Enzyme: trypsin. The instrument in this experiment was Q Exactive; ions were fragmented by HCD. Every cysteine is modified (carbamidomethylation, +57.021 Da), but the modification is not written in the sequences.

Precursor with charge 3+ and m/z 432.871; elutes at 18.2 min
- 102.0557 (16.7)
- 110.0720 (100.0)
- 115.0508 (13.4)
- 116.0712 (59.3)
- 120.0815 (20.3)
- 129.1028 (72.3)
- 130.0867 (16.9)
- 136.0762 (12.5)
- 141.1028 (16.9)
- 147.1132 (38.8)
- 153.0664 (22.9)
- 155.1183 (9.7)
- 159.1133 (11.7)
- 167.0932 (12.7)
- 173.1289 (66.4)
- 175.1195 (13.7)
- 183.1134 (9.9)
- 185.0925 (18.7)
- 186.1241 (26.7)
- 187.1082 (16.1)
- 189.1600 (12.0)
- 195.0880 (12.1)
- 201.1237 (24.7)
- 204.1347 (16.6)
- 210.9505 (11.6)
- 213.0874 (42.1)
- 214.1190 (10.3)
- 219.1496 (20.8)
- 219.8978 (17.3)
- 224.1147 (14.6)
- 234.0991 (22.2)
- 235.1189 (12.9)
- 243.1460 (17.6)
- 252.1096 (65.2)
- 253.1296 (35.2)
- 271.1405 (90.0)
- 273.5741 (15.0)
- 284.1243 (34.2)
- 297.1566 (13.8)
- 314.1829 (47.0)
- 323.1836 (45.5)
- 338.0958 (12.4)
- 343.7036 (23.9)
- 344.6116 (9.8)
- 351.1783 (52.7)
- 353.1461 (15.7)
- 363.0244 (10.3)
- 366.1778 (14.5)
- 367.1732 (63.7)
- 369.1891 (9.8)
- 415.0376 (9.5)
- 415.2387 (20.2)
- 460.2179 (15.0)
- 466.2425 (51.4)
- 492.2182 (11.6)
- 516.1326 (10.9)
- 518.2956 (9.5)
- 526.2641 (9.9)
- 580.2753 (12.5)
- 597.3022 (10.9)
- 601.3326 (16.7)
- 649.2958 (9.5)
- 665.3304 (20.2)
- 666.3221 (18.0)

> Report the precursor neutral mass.
Multiplying (m/z − 1.00728) by 3 gives a neutral mass of 1295.591 Da.

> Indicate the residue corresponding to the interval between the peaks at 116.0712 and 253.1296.
Gap of 137.0584 observed, consistent with residue mass 137.0589 for histidine (H).

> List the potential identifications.
AK[+114.0429]PDASM[+15.9949]VGGHP - 0.99

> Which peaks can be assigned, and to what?
110.0720: immonium H
116.0712: y1
214.1190: internal-VGG
235.1189: y2-H2O
252.1096: internal-GGH
253.1296: y2
284.1243: internal-PDA
297.1566: b2-NH3
314.1829: b2
351.1783: internal-VGGH
367.1732: y4
460.2179: y10-CH4SO^2+
466.2425: y5
492.2182: y10^2+
526.2641: b4
580.2753: b5-NH3
597.3022: b5
666.3221: b6-H2O

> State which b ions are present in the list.
b2, b4 and b5.